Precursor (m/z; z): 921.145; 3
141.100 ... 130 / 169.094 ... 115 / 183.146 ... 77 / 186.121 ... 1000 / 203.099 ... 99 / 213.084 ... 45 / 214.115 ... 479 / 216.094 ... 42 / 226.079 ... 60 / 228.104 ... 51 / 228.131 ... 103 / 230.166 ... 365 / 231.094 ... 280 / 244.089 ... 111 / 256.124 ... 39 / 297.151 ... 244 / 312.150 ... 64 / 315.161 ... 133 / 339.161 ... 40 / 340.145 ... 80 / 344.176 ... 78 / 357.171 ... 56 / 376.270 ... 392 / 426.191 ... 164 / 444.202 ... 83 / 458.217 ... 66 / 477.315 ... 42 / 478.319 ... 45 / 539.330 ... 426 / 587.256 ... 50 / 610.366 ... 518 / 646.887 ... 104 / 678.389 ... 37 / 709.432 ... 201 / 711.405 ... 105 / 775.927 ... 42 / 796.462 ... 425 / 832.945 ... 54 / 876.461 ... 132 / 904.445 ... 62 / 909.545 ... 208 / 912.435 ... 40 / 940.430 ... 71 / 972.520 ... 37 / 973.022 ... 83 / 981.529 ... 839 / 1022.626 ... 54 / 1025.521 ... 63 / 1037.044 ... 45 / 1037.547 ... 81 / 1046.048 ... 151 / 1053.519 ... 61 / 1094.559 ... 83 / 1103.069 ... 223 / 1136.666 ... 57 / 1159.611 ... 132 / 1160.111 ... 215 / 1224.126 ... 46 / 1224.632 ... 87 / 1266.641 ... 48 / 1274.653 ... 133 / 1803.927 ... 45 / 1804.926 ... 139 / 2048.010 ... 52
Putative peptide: NVTELNEPLSNEERNLLSVAYK[TMT6plex]
Assignment confidence: 0.99
PTMs: a TMT 6/10/11-plex tag on K22
Calculated monoisotopic mass: 2760.4497 Da
Bond coverage: 19 of 21
Protein match: 14-3-3 protein gamma (Ywhag, P61982)
Organism: Mus musculus
Order not shown by the fragments: N1-V2, P8-L9
Peaks accounted for:
ion	m/z
y1	376.270
y2	539.330
y3	610.366
y4	709.432
y5	796.462
y6	909.545
y7	1022.626
y8	1136.666
y9++	646.887
y10++	711.405
y11++	775.927
y12++	832.945
y13++	876.461
y15++	981.529
y16++	1046.048
y17++	1103.069
y18++	1159.611
y19++	1224.126
y20++	1274.653
b2	214.115
b3	315.161
b4	444.202
y15-H2O++	972.520
y15-NH3++	973.022
y16-H2O++	1037.044
y17-NH3++	1094.559
b3-H2O	297.151
b4-H2O	426.191
a2	186.121
internal-TE-CO	203.099
internal-TE-H2O	213.084
internal-NE-CO	216.094
internal-NE-H2O	226.079
internal-LN	228.131
internal-TE	231.094
internal-NE	244.089
internal-ELN-H2O	339.161
internal-TEL	344.176
internal-ELN	357.171
internal-TELN	458.217
intact tag	230.166
y16-H2O++ iso1	1037.547
y18++ iso1	1160.111
y19++ iso1	1224.632

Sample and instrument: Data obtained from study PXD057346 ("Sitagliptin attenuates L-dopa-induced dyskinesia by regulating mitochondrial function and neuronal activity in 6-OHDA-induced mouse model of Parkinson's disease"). Derived from Mus musculus. The sample: run type: fraction series; material: striatum; mixed conditions: vehicle + L-dopa and sitagliptin + L-dopa; fraction: fraction 03. Protein cleavage by trypsin. Peptides were fragmented with HCD and the spectra were recorded on Orbitrap Exploris 240.